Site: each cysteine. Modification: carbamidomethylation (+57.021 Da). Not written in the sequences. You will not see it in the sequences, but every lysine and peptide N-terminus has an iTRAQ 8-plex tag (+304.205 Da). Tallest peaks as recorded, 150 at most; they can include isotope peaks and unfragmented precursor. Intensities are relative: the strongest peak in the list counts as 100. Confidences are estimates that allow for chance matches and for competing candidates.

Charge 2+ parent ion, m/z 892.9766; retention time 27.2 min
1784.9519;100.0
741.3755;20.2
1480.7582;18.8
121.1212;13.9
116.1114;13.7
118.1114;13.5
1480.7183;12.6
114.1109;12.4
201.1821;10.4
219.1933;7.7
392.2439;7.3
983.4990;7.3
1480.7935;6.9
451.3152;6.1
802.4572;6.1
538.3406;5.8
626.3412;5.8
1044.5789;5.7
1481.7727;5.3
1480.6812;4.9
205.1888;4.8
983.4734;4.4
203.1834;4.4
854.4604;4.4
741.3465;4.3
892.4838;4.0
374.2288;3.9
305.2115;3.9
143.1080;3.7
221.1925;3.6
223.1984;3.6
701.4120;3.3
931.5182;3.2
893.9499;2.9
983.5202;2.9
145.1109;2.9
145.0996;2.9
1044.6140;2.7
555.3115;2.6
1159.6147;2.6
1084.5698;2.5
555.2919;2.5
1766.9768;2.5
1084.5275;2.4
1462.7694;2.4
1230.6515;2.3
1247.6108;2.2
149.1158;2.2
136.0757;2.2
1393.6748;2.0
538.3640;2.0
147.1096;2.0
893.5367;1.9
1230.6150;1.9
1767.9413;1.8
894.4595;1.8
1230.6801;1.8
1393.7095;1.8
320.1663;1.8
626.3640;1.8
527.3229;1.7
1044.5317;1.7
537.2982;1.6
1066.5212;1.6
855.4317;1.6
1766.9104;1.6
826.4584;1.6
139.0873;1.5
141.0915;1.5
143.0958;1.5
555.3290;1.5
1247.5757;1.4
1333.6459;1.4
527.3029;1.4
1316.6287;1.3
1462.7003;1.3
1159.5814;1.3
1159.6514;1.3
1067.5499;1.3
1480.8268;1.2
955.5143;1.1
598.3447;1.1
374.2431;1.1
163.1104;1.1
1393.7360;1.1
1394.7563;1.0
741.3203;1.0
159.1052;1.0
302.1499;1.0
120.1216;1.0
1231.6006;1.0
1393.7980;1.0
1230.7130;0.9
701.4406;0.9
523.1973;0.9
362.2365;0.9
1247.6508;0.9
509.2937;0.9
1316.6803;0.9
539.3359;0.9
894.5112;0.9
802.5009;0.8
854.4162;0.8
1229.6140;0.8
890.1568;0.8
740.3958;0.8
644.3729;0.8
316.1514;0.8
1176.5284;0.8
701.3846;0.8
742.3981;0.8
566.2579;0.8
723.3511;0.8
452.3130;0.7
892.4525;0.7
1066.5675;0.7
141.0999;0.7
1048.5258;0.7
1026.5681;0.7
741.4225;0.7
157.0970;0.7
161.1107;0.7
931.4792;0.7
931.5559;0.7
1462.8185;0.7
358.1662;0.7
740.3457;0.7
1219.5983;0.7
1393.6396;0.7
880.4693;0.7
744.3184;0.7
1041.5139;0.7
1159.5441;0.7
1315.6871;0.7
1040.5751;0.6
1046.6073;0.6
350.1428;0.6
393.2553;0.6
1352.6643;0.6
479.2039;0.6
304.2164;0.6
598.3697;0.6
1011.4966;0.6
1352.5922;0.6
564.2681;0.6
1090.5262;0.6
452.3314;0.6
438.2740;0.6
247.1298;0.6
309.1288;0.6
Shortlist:
#1 SYADLETYSK: 99%
Mods: only the fixed ones
Chemical formula: C66[13C]14H125N17[15N]2O26
Calculated monoisotopic mass: 1783.9454 Da
Intensity explained: 54%
Source protein: VWFA domain-containing protein (COL6A6, A0ABI7ZNB0)
Protein's organism: Felis catus
Measured neutral mass: 1783.939 Da
Residues the ladder does not order: none
Peak annotations: 451.3152: y1, 538.3406: y2, 701.4120: y3, 802.4572: y4, 931.5182: y5, 1044.5789: y6, 1159.6147: y7, 1230.6515: y8, 1393.7095: y9, 392.2439: b1, 555.3115: b2, 626.3412: b3, 741.3755: b4, 854.4604: b5, 983.4990: b6, 1084.5275: b7, 1247.6108: b8, 1026.5681: y6-H2O, 537.2982: b2-H2O, 723.3511: b4-H2O, 1066.5212: b7-H2O, 1229.6140: b8-H2O, 1316.6287: b9-H2O, 527.3229: a2, 598.3447: a3, 826.4584: a5, 1784.9519: precursor, 136.0757: immonium Y, 305.2115: intact tag, 114.1109: tag reporter, 116.1114: tag reporter, 118.1114: tag reporter, 120.1216: tag reporter, 121.1212: tag reporter

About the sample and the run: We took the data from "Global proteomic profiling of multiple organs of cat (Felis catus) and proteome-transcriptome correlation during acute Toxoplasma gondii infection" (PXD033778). The sample was taken from Felis catus. Tissue lysed in urea/thiourea, trypsin digestion, 8-plex iTRAQ labelling, SCX into 20 fractions, nanoLC on C18, TripleTOF 5600 data-dependent acquisition. enzyme=trypsin. Source instrument: TripleTOF 5600.